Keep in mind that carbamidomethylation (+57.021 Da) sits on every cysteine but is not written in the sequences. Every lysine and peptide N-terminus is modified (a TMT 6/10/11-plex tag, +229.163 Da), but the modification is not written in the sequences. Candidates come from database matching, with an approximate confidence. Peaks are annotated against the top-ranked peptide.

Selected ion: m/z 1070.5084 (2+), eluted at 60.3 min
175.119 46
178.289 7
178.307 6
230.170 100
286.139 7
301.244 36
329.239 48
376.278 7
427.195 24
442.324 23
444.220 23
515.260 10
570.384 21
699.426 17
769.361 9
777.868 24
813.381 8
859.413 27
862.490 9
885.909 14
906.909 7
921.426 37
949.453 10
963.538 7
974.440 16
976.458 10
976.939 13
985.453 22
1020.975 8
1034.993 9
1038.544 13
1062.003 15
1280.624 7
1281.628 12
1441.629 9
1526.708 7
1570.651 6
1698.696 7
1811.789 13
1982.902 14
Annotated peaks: none made
Interpretation: no confident match

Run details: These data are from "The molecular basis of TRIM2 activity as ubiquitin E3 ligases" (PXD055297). The study's record names Homo sapiens and Mus musculus. Sample details: method: TMT isobaric labelling, high pH reversed-phase fractionation, nanoLC-MS/MS DDA; fraction: fraction 7. The protein sample was treated with trypsin for digestion. The peptide ions were fragmented by HCD.